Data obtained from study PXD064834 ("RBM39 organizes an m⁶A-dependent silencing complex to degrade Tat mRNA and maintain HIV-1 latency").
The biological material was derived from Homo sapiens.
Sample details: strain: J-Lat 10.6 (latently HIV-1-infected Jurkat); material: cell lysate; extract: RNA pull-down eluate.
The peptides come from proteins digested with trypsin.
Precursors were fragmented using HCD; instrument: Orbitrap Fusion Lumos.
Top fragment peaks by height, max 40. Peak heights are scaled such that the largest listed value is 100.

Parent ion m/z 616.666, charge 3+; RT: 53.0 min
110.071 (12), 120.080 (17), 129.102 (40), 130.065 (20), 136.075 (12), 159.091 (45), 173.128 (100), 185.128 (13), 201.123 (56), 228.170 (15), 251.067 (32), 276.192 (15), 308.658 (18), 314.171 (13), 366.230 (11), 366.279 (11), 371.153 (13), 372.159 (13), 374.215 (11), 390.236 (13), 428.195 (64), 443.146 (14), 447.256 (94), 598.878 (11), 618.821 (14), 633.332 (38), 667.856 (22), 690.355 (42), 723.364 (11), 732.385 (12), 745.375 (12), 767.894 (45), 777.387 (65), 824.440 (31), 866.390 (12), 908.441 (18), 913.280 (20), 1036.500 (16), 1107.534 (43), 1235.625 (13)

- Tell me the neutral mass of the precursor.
  That works out to 1846.976 Da: (m/z − 1.00728) × 3.

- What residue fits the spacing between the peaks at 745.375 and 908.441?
  The residue matching the gap of 163.066 is tyrosine (Y), residue mass 163.063.

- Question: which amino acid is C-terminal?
  Arginine, written R.

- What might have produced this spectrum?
  SIIAEVKAQYEEIAQR
Confidence: secure, 99%
Not ruled out: n/a

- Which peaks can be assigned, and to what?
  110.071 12 unknown
120.080 17 unknown
129.102 40 unknown
130.065 20 unknown
136.075 12 Y immonium
159.091 45 unknown
173.128 100 a2
185.128 13 unknown
201.123 56 b2
228.170 15 unknown
251.067 32 unknown
276.192 15 unknown
308.658 18 unknown
314.171 13 int(IAE)
366.230 11 unknown
366.279 11 unknown
371.153 13 unknown
372.159 13 unknown
374.215 11 y3
390.236 13 unknown
428.195 64 unknown
443.146 14 unknown
447.256 94 unknown
598.878 11 unknown
618.821 14 unknown
633.332 38 unknown
667.856 22 y11++
690.355 42 unknown
723.364 11 y12-H2O++
732.385 12 y12++
745.375 12 y6
767.894 45 y13++
777.387 65 unknown
824.440 31 y14++
866.390 12 unknown
908.441 18 y7
913.280 20 unknown
1036.500 16 y8
1107.534 43 y9
1235.625 13 y10